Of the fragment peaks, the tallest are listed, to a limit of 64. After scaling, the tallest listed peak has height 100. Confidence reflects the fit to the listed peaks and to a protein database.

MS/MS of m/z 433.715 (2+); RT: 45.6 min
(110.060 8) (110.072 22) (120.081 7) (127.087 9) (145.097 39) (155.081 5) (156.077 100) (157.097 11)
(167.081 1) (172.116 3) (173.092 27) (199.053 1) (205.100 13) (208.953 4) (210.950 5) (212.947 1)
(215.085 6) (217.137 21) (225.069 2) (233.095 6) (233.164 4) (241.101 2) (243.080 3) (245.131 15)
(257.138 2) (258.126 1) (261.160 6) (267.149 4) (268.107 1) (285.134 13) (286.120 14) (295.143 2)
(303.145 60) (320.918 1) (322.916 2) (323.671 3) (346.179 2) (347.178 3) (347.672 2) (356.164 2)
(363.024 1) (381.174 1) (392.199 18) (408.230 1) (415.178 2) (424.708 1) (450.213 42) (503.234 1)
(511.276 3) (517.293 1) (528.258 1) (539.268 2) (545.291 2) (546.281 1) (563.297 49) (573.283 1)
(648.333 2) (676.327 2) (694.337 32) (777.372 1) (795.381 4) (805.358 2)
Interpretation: ATMLFFH (very strong, 99%)
PTMs: none
Elemental formula: C42H59N9O9S
Share of listed intensity explained: 86%
Bonds covered: 6 of 6
Observed mass: 865.415 Da
Identified fragments: 110.072 imm(H) | 120.081 imm(F) | 145.097 a2 | 155.081 b2-18 | 156.077 y1 | 173.092 b2 | 205.100 internal TM-28 | 215.085 internal TM-18 | 217.137 internal ML-28 | 233.095 internal TM | 233.164 internal LF-28 | 245.131 internal ML | 261.160 internal LF | 267.149 internal FF-28 | 285.134 y2-18 | 286.120 b3-18 | 295.143 internal FF | 303.145 y2 | 346.179 internal TML | 347.672 y5^2 | 392.199 internal MLF | 408.230 internal LFF | 424.708 prec-18^2 | 450.213 y3 | 539.268 internal MLFF | 563.297 y4 | 694.337 y5 | 777.372 y6-18 | 795.381 y6

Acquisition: The sample is from Homo sapiens. Which fragmentation method? HCD.